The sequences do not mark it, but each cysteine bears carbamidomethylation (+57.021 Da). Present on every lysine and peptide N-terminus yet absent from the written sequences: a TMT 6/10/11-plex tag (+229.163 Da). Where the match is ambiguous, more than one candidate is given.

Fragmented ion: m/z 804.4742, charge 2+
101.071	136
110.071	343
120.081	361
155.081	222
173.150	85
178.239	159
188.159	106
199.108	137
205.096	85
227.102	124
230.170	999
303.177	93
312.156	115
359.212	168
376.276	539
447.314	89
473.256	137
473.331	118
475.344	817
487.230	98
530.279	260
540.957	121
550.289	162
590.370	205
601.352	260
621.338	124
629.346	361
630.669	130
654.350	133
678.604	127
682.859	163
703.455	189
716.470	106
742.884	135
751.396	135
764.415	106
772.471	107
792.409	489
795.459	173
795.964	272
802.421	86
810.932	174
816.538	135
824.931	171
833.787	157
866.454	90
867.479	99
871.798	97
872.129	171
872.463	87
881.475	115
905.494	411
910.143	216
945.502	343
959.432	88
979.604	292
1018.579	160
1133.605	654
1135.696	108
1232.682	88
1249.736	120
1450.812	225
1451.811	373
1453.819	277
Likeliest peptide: ENGVYLIDVK - 0.99
Mods: only the fixed ones
Monoisotopic mass: 1606.9336 Da
Mass error: +0.2 ppm
Protein: Calponin-homology (CH) domain-containing protein (FLNA, A0ABI7VSR4)
Protein positions: 2396-2405
Species: Felis catus
Precursor neutral mass: 1606.934 Da
Residues whose order the peaks leave open: none
Peak labels:
230.17 → intact tag
359.21 → b1
376.28 → y1
473.26 → b2
475.34 → y2
530.28 → b3
590.37 → y3
601.35 → a4
629.35 → b4
703.46 → y4
764.42 → a5
792.41 → b5
795.96 → parent-NH3 2+
816.54 → y5
905.49 → b6
979.60 → y6
1018.58 → b7
1133.61 → b8
1135.70 → y8
1232.68 → b9
1249.74 → y9

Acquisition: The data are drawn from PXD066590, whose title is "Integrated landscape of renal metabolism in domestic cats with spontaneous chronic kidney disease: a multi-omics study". The biological material was derived from Felis catus. Sample details: material: kidney medulla. Digestion: trypsin. Instrument | Orbitrap Fusion Lumos.